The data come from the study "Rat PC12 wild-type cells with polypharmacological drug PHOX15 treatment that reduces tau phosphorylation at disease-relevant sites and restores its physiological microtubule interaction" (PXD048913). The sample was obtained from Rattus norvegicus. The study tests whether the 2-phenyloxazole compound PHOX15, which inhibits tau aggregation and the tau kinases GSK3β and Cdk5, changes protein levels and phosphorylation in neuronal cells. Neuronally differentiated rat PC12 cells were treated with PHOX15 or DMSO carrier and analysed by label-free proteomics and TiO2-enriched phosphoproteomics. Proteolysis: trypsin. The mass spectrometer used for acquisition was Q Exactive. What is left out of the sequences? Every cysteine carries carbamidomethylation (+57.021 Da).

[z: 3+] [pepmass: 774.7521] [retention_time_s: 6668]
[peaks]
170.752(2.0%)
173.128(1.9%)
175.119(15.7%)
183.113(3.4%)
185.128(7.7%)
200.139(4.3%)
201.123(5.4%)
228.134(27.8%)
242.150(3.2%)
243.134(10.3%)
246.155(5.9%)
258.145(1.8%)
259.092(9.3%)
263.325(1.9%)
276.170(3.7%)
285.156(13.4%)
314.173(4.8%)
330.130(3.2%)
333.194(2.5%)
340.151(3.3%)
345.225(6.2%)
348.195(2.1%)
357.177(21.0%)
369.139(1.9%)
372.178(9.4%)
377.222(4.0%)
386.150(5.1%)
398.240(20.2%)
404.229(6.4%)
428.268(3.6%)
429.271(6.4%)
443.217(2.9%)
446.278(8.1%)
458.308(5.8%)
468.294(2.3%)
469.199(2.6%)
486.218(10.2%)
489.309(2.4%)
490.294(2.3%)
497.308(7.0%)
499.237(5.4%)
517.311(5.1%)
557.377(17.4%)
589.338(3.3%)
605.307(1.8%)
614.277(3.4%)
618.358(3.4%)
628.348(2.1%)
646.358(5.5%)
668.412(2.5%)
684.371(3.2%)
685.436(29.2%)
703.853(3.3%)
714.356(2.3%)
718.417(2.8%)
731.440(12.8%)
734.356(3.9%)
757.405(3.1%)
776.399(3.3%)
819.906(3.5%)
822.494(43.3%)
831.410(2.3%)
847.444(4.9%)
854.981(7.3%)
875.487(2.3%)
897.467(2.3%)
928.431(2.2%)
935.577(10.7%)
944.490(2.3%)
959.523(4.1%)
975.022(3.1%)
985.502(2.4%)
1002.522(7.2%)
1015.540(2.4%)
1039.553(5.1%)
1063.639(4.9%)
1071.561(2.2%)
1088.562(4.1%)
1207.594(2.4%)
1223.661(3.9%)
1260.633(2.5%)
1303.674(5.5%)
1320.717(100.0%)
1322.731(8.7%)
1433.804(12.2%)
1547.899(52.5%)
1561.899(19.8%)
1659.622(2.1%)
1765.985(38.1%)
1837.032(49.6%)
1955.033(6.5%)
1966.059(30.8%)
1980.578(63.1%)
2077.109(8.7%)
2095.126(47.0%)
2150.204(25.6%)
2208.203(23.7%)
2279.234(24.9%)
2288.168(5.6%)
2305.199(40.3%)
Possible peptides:
* (carb)-ALEEAGFKLPCQLHQVIVAR (0.85)
PTMs: carbamylation on the N-terminus
Formula: C103H168N30O29S
Monoisotopic mass: 2321.2314 Da
Mass error: +1.3 ppm
Intensity explained: 60%
Bonds covered: 19 of 19
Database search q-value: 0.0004
Source protein: Calpain-2 catalytic subunit (Capn2, Q07009)
Residues: 630-649
Precursor neutral mass: 2321.234 Da
What each peak is: 175.119 -> y1, 200.139 -> a2, 228.134 -> b2, 242.150 -> internal-QL, 243.134 -> internal-LE, 246.155 -> y2, 259.092 -> internal-EE, 276.170 -> internal-FK, 330.130 -> internal-EEA, 333.194 -> internal-GFK, 345.225 -> y3, 357.177 -> b3, 372.178 -> internal-LEE, 386.150 -> internal-PCQ, 404.229 -> internal-AGFK, 443.217 -> internal-LEEA, 446.278 -> internal-GFKL, 458.308 -> y4, 468.294 -> y8++, 486.218 -> b4, 499.237 -> internal-LPCQ, 557.377 -> y5, 614.277 -> b6, 668.412 -> y6-NH3, 685.436 -> y6, 822.494 -> y7, 854.981 -> y14++, 935.577 -> y8, 975.022 -> y17-NH3++, 985.502 -> b9-NH3, 1002.522 -> b9, 1039.553 -> y18-NH3++, 1063.639 -> y9, 1223.661 -> y10, 1320.717 -> y11, 1433.804 -> y12, 1561.899 -> y13, 1765.985 -> y15, 1837.032 -> y16, 1966.059 -> y17, 2077.109 -> b18, 2095.126 -> y18, 2208.203 -> y19